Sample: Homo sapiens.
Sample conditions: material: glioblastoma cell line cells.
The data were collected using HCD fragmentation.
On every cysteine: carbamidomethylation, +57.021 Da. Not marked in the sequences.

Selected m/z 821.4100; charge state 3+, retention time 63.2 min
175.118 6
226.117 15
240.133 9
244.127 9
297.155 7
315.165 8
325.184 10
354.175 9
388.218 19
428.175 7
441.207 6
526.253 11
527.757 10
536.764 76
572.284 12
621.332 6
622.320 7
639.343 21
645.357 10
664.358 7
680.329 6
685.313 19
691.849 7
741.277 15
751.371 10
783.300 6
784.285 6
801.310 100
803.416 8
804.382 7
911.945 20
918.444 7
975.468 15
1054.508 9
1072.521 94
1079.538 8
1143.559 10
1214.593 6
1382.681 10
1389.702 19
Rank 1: DKAPVQPQQSPAAAPGGTDEKPSGK picked at isotope +1
How sure: fairly high
Chemical formula: C104H169N31O38
Monoisotopic mass: 2460.2245 Da
Explained intensity: 69%
Peak identities:
b2-H2O 226.12
internal-PAA 240.13
b2 244.13
b3-H2O 297.16
b3 315.17
internal-PVQ 325.18
internal-QPQ 354.18
y4 388.22
internal-PGGTD 428.18
internal-PQQS 441.21
y11-H2O 2+ 527.76
y11 2+ 536.76
y12 2+ 572.28
b6-H2O 621.33
b6-NH3 622.32
b6 639.34
y6 645.36
y15 2+ 691.85
y19 2+ 911.95
y9 918.44
y10 975.47
y11-H2O 1054.51
y11 1072.52
b10 1079.54
y12 1143.56
y13 1214.59
y15 1382.68
b14 1389.70